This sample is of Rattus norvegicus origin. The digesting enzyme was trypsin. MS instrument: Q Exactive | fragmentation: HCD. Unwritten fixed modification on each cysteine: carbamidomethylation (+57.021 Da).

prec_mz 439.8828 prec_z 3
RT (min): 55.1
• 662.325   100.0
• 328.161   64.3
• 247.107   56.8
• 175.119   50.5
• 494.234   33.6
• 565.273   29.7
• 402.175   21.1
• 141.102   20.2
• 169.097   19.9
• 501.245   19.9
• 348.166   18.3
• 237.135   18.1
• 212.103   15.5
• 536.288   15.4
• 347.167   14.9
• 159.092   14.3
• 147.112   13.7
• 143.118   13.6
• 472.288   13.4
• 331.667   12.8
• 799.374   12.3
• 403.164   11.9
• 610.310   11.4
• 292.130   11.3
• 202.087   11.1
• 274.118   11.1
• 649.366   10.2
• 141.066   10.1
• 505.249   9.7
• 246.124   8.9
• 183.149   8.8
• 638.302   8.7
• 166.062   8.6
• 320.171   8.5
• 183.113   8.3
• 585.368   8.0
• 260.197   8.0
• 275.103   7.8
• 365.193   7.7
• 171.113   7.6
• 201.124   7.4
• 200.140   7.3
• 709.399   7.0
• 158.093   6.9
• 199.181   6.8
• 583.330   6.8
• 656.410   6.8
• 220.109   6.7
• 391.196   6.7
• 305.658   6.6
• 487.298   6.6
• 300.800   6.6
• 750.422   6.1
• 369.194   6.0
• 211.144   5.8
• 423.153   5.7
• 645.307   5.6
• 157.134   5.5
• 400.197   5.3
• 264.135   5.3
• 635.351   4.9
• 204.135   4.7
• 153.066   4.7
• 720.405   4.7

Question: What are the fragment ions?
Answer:
* 175.119 = y1 +R
* 347.167 = y3 +GD
* 494.234 = y4 +F
* 565.273 = y5 +A
* 662.325 = y6 +P
* 331.667 = y6++
* 400.197 = y7++ +H
* 292.130 = b2 +QY
* 158.093 = y1-NH3
* 505.249 = y9-NH3++
* 274.118 = b2-H2O
* 275.103 = b2-NH3
* 402.175 = b3-H2O
* 403.164 = b3-NH3
* 501.245 = b4-H2O
* 638.302 = b5-H2O
* 264.135 = a2
* 141.102 = int PA-CO
* 169.097 = int PA
* 237.135 = int VH
* 365.193 = int QVH
* 391.196 = int YQV

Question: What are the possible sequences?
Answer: QYQVHPAFGDR (confidence 99%)

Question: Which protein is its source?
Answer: Proline dehydrogenase (Prodh, F1MAR6), residues 206 to 216.

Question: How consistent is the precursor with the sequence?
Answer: Theory gives m/z 439.8827; the error is then +0.3 ppm.

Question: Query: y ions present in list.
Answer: y1, y3, y4, y5, y6 and y7.

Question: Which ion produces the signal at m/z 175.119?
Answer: The signal at m/z 175.119 is annotated y1: the last residue (R), charge 1+.